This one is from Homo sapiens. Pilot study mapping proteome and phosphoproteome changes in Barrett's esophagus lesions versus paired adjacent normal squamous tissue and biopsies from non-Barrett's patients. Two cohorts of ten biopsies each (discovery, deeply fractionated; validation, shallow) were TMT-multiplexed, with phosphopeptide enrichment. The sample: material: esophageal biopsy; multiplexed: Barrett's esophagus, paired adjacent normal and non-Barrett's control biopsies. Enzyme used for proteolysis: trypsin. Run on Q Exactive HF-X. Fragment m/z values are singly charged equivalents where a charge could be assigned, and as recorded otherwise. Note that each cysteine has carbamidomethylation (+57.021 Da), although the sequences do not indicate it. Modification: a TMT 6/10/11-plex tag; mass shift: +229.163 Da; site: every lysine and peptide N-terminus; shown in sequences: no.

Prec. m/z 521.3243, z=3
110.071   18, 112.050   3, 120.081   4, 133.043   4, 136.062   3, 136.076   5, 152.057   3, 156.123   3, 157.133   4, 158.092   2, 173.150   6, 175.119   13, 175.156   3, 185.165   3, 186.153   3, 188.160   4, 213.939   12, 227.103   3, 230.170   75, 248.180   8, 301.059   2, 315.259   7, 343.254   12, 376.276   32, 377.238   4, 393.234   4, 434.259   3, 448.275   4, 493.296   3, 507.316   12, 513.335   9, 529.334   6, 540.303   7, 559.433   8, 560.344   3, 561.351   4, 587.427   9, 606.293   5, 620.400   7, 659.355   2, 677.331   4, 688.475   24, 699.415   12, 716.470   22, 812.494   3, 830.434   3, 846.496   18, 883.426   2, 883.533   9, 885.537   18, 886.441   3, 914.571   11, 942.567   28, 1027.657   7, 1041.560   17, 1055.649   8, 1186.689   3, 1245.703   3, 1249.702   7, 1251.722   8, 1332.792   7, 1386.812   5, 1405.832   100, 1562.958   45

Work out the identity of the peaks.
230.170 [cleaved tag], 376.276 [y1], 507.316 [y2], 559.433 [a1], 587.427 [b1], 620.400 [y3], 688.475 [a2], 716.470 [b2], 846.496 [y5], 914.571 [a4], 942.567 [b4], 1027.657 [a5], 1055.649 [b5], 1186.689 [b6]

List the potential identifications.
KEPEIMK (prob. 98%)